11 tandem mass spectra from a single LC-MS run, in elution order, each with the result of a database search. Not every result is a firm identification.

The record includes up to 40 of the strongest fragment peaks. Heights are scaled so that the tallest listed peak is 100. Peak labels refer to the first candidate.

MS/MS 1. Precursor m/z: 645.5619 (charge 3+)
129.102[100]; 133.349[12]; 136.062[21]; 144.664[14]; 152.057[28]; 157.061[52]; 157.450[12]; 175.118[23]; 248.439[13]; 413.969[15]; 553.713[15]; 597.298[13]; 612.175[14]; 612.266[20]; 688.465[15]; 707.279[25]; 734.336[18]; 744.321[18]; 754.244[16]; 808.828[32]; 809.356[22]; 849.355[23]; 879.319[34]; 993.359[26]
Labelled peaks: [(175.118, "y1"), (707.279, "y5"), (879.319, "y7"), (993.359, "y8")]
Assignment: SDES(ph)GEEKNGDEDC(cam)QR
Conf.: 50%
Competing matches: S(ph)DESGEEKNGDEDC(cam)QR (40%)
Too few site-determining ions to place the modification firmly.
Precursor neutral mass: 1933.664 Da

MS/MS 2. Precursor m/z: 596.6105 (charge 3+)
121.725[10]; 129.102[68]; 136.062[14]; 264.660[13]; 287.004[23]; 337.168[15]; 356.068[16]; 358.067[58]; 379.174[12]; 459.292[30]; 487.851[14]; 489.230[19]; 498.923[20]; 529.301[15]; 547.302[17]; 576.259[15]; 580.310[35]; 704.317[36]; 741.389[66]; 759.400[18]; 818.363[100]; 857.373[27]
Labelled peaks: [(459.292, "y4"), (857.373, "y8"), (489.230, "b5"), (576.259, "b6"), (704.317, "b7"), (818.363, "b8"), (129.102, "y1-H2O"), (264.660, "y5-H3PO4²⁺"), (759.400, "y8-H3PO4")]
Assignment: KSTGDSQNLGSSS(ph)PSKK
Conf.: 75%
Competing matches: KSTGDSQNLGSS(ph)SPSKK (10%)
Too few site-determining ions to place the modification firmly.
Precursor neutral mass: 1786.810 Da

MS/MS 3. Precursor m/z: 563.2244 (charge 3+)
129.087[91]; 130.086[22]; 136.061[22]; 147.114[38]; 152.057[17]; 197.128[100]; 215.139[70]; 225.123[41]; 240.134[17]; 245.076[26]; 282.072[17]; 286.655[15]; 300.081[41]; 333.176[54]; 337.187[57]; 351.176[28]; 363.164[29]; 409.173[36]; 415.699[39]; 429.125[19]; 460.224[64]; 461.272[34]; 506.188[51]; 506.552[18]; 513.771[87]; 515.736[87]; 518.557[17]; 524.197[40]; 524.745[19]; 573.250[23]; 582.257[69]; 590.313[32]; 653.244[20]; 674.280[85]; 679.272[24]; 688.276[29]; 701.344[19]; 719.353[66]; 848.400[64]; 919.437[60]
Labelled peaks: [(147.114, "y1"), (333.176, "y3"), (461.272, "y4"), (590.313, "y5"), (719.353, "y6"), (848.400, "y7"), (919.437, "y8"), (460.224, "y8²⁺"), (524.745, "y9²⁺"), (582.257, "y10²⁺"), (130.086, "y1-NH3"), (286.655, "y5-H2O²⁺"), (701.344, "y6-H2O"), (351.176, "y6-H2O²⁺"), (415.699, "y7-H2O²⁺"), (515.736, "y9-H2O²⁺"), (573.250, "y10-H2O²⁺"), (674.280, "y12-H3PO4²⁺"), (225.123, "b2-H2O"), (215.139, "a2"), (245.076, "int DE")]
Assignment: EIS(ph)DDEAEEEKGEK
Conf.: 99%
Elemental formula: C64H103N16O35P; Monoisotopic mass: 1686.6509 Da; Error: +0.3 ppm; Matched intensity: 57%; Precursor neutral mass: 1686.651 Da; Residues the ladder does not order: E1-D4, G12-E13

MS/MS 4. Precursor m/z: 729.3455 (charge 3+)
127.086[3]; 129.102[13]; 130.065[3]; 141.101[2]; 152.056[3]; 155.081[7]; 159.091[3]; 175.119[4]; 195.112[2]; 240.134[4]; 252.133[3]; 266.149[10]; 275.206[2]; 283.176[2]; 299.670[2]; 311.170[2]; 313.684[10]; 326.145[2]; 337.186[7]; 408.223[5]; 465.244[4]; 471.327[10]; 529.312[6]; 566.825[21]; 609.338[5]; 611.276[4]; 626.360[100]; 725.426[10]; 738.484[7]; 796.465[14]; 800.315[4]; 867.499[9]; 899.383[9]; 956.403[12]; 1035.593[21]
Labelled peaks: [(175.119, "y1"), (529.312, "y5"), (626.360, "y6"), (313.684, "y6²⁺"), (725.426, "y7"), (796.465, "y8"), (867.499, "y9"), (1035.593, "y11"), (566.825, "y12²⁺"), (609.338, "y6-NH3"), (326.145, "b5-H3PO4"), (800.315, "b10-H3PO4"), (899.383, "b11-H3PO4"), (956.403, "b12-H3PO4"), (127.086, "int GP-CO"), (155.081, "int GP"), (195.112, "int PP"), (240.134, "int PAA"), (252.133, "int GPP"), (266.149, "int PPA"), (311.170, "int PAAA"), (337.186, "int PPAA"), (408.223, "int PPAAA")]
Assignment: AAS(ph)GGSGSENVGPPAAAVPGPLSR
Conf.: 45%
Competing matches: AASGGSGS(ph)ENVGPPAAAVPGPLSR (20%); AASGGS(ph)GSENVGPPAAAVPGPLSR (20%)
Too few site-determining ions to place the modification firmly.
Precursor neutral mass: 2185.015 Da

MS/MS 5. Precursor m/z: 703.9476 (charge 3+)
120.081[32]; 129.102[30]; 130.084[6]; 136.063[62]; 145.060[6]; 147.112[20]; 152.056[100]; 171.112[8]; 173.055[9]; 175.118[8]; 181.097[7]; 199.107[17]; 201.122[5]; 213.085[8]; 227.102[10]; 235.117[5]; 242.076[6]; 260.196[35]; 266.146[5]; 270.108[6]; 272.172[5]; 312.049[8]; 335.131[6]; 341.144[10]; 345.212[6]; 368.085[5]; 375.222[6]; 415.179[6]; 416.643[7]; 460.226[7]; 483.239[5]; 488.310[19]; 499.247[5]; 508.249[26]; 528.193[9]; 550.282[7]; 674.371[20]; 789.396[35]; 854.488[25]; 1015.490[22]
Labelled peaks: [(147.112, "y1"), (260.196, "y2"), (375.222, "y3"), (488.310, "y4"), (674.371, "y6"), (789.396, "y7"), (1015.490, "y9"), (508.249, "y9²⁺"), (173.055, "b2"), (129.102, "y1-H2O"), (130.084, "y1-NH3"), (499.247, "y9-H2O²⁺"), (242.076, "b3-H2O"), (145.060, "a2"), (415.179, "int DADI"), (528.193, "int PEDAD"), (120.081, "immonium F")]
Assignment: DGSGDS(ph)HPDFPEDADIDLK
Conf.: 50%
Competing matches: DGS(ph)GDSHPDFPEDADIDLK (35%)
Too few site-determining ions to place the modification firmly.
Precursor neutral mass: 2108.821 Da

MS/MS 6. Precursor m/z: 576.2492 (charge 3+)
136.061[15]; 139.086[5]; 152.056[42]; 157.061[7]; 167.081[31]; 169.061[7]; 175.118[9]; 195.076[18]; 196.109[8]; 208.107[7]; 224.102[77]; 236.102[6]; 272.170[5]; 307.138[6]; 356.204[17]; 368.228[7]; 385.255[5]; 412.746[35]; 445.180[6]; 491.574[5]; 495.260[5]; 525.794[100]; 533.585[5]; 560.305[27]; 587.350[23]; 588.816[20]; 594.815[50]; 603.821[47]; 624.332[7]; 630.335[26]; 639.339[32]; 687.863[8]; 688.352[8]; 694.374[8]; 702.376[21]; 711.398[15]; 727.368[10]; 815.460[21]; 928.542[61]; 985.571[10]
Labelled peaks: [(175.118, "y1"), (272.170, "y2"), (711.398, "y5"), (356.204, "y5²⁺"), (412.746, "y6²⁺"), (525.794, "y8²⁺"), (491.574, "y12³⁺"), (694.374, "y5-NH3"), (560.305, "y9-H3PO4²⁺"), (603.821, "y10-H3PO4²⁺"), (639.339, "y11-H3PO4²⁺"), (687.863, "y12-H3PO4²⁺"), (157.061, "b2-H3PO4")]
Assignment: SS(ph)PASS(ph)PELPWRPR
Conf.: 80%
Competing matches: S(ph)SPASS(ph)PELPWRPR (20%)
Too few site-determining ions to place the modification firmly.
Precursor neutral mass: 1725.726 Da

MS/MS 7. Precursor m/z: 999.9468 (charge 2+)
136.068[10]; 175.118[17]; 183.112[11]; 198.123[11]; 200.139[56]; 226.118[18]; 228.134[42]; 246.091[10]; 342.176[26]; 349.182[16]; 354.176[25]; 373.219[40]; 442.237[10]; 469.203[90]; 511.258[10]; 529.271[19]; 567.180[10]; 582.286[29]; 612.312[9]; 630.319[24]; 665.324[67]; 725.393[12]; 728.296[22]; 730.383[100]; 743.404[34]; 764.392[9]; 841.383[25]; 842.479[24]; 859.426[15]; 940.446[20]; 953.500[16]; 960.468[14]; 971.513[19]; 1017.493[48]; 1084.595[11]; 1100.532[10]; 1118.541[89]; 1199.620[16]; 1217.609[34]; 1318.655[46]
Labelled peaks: [(175.118, "y1"), (373.219, "y3"), (728.296, "y6"), (841.383, "y7"), (940.446, "y8"), (228.134, "b2"), (342.176, "b3"), (442.237, "y4-H3PO4"), (529.271, "y5-H3PO4"), (630.319, "y6-H3PO4"), (743.404, "y7-H3PO4"), (842.479, "y8-H3PO4"), (971.513, "y9-H3PO4"), (1084.595, "y10-H3PO4"), (1199.620, "y11-H3PO4"), (200.139, "a2")]
Assignment: NINMDNDLEVLTSS(ph)PTR
Conf.: 95%
Elemental formula: C78H132N23O34PS; Monoisotopic mass: 1997.8765 Da; Error: +1.3 ppm; Matched intensity: 36%; Precursor neutral mass: 1997.879 Da; Residues the ladder does not order: N1-I2, M4-E9, T12-S14, P15-T16

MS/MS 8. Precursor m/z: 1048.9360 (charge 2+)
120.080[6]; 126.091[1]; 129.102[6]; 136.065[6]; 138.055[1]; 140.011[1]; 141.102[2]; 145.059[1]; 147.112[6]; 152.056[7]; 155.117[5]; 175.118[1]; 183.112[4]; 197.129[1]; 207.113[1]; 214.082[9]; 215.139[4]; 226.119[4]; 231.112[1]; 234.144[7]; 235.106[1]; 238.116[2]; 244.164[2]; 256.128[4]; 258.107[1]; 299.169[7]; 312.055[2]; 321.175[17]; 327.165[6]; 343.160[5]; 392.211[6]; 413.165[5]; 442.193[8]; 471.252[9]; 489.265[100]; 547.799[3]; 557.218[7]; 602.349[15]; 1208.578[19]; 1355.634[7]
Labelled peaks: [(147.112, "y1"), (234.144, "y2"), (321.175, "y3"), (392.211, "y4"), (489.265, "y5"), (602.349, "y6"), (1208.578, "y11"), (1355.634, "y12"), (145.059, "b2"), (312.055, "b3"), (129.102, "y1-H2O"), (471.252, "y5-H2O"), (214.082, "b3-H3PO4"), (327.165, "b4-H3PO4"), (442.193, "b5-H3PO4"), (557.218, "b6-H3PO4"), (207.113, "int SF-CO"), (235.106, "int SF"), (238.116, "int PAS-H2O"), (256.128, "int PAS"), (258.107, "int QE"), (343.160, "int PASS"), (120.080, "immonium F")]
Assignment: SGS(ph)LDDSFSDFQELPASSK
Conf.: 90%
Competing matches: S(ph)GSLDDSFSDFQELPASSK (10%)
Too few site-determining ions to place the modification firmly.
Elemental formula: C86H130N21O38P; Monoisotopic mass: 2095.8623 Da; Error: -2.3 ppm; Matched intensity: 82%; Precursor neutral mass: 2095.857 Da; Residues the ladder does not order: S1-G2, L4-S7, S9-E13

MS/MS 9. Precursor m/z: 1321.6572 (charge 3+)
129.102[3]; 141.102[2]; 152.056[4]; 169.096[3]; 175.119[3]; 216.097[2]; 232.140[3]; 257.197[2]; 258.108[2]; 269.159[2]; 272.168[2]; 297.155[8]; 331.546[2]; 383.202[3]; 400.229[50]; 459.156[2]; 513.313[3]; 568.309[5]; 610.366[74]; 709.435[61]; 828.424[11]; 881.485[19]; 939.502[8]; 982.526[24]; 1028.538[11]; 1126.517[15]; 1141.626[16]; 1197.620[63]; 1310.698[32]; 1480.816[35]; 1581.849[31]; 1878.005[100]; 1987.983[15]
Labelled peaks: [(175.119, "y1"), (232.140, "y2"), (400.229, "y4"), (513.313, "y5"), (610.366, "y6"), (709.435, "y7"), (881.485, "y9"), (982.526, "y10"), (1197.620, "y12"), (1310.698, "y13"), (1480.816, "y15"), (1581.849, "y16"), (1878.005, "y19"), (939.502, "y19²⁺"), (257.197, "b2"), (129.102, "b2²⁺"), (1126.517, "b9"), (383.202, "y4-NH3"), (828.424, "b7-H3PO4"), (1028.538, "b9-H3PO4"), (1141.626, "b10-H3PO4"), (1987.983, "b17-H3PO4"), (141.102, "int PA-CO"), (169.096, "int PA"), (216.097, "int SQ"), (258.108, "int QE"), (297.155, "int PAQ"), (568.309, "int PAQTGL")]
Assignment: KKS(ph)MEELTVIQC(cam)TSQELPAQTGLLSQTGDVPLPAGR
Conf.: 85%
Elemental formula: C165H281N46O60PS2; Monoisotopic mass: 3961.9530 Da; Error: -0.8 ppm; Matched intensity: 98%; Precursor neutral mass: 3961.950 Da; Residues the ladder does not order: S3-V9, I10-L17, P18-Q20, G22-L23, S25-Q26, G28-D29, P33-A34

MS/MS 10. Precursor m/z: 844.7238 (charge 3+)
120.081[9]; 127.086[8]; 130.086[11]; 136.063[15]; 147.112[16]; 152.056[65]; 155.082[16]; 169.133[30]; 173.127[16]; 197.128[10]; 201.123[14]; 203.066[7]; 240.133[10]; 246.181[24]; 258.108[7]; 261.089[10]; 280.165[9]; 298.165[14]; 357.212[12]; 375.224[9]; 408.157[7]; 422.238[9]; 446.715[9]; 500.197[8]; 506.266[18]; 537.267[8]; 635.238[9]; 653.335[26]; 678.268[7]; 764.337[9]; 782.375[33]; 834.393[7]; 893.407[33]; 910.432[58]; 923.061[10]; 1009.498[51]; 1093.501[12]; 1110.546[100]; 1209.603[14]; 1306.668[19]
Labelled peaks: [(147.112, "y1"), (246.181, "y2"), (375.224, "y3"), (506.266, "y4"), (653.335, "y5"), (782.375, "y6"), (910.432, "y7"), (1009.498, "y8"), (1110.546, "y9"), (1306.668, "y11"), (130.086, "y1-NH3"), (357.212, "y3-H2O"), (893.407, "y7-NH3"), (446.715, "y7-H2O²⁺"), (240.133, "b2-NH3"), (120.081, "b2-H2O²⁺"), (635.238, "b5-NH3"), (127.086, "int GP-CO"), (155.082, "int GP"), (169.133, "int PV-CO"), (173.127, "int LS-CO"), (197.128, "int PV"), (201.123, "int LS"), (203.066, "int DS"), (258.108, "int QE"), (261.089, "int ME"), (408.157, "int EFM")]
Assignment: QKS(ph)LDSDLSDGPVTVQEFMEVK
Conf.: 45%
Competing matches: QKSLDS(ph)DLSDGPVTVQEFMEVK (25%); QKSLDSDLS(ph)DGPVTVQEFMEVK (25%)
Too few site-determining ions to place the modification firmly.
Precursor neutral mass: 2531.150 Da

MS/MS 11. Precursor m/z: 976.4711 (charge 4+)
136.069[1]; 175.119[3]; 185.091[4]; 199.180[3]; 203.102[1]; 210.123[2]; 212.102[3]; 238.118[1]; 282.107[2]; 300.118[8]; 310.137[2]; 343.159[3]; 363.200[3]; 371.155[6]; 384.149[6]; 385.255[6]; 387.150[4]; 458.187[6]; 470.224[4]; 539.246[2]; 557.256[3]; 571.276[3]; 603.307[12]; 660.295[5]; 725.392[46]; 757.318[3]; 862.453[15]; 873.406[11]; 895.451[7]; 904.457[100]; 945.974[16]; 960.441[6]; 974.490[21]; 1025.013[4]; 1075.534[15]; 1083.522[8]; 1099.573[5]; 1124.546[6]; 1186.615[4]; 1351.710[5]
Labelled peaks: [(175.119, "y1"), (385.255, "y3"), (725.392, "y7"), (363.200, "y7²⁺"), (862.453, "y8"), (1351.710, "y13"), (904.457, "y17²⁺"), (603.307, "y17³⁺"), (1099.573, "b10"), (1186.615, "b11"), (895.451, "y17-H2O²⁺"), (945.974, "y18-H3PO4²⁺"), (974.490, "y19-H3PO4²⁺"), (1025.013, "y20-H3PO4²⁺"), (1075.534, "y21-H3PO4²⁺"), (199.180, "a2"), (185.091, "int SP"), (203.102, "int TT"), (212.102, "int PN"), (282.107, "int PSD-H2O"), (300.118, "int PSD"), (310.137, "int PPD"), (371.155, "int PSDA"), (384.149, "int PNGD"), (387.150, "int SPSD"), (470.224, "int PSDAV"), (571.276, "int PSDAVT"), (660.295, "int PNGDYL")]
Assignment: LLPNGDYLNVSPSDAVTTGT(ph)PPDFFSAALHPGGEPLR
Conf.: 90%
Elemental formula: C172H261N44O58P; Monoisotopic mass: 3901.8564 Da; Error: -0.3 ppm; Matched intensity: 86%; Precursor neutral mass: 3901.855 Da; Residues the ladder does not order: L1-V10, P12-T20, P21-F24, F25-L29, P31-E34, P35-L36

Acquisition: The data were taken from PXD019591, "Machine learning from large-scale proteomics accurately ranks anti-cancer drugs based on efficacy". Sample origin: Homo sapiens. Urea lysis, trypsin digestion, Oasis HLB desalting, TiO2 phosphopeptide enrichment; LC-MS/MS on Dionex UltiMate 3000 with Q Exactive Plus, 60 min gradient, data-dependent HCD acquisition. Sample details: material: cancer cell line. Proteins were cut into peptides with trypsin. Note that the instrument was Q Exactive Plus.